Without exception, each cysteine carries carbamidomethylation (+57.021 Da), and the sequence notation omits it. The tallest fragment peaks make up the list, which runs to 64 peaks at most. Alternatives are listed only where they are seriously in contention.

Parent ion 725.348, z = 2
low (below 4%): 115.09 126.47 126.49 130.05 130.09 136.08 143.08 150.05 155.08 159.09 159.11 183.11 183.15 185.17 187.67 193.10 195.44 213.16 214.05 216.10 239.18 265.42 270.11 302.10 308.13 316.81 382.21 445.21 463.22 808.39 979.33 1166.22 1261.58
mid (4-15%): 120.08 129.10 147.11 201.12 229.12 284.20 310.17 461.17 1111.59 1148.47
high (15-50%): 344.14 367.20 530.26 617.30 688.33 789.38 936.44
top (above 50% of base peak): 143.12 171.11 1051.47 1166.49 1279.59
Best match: AVLDDFTASYGYK 0.99
Formula: C67H96N14O22
Backbone bonds with an ion: 11 of 12
Neutral mass: 1448.681 Da
Termini: one end was not made by the enzyme
Peak identities: y1 147.11, y2 310.17, y3 367.20, y4 530.26, y5 617.30, y6 688.33, y7 789.38, y8 936.44, y9 1051.47, y10 1166.49, y11 1279.59, b2 171.11, b3 284.20, y1-H2O 129.10, y1-NH3 130.09, y10-H2O 1148.47, y11-H2O 1261.58, a2 143.12, internal VL-CO 185.17, internal LD-CO 201.12, internal VL 213.16, internal LD 229.12, internal LDD 344.14, immonium F 120.08, immonium Y 136.08

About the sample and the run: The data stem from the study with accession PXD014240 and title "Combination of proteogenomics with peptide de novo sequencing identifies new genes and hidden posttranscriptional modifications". Species: Sordaria macrospora. Sample details: strain: R19027 (wild type); genotype: wild type; genome: PRJNA391581; material: mycelium; time: 7 days; medium: BMM liquid medium; method: trypsin digestion, pH 8. The proteins had been digested by trypsin.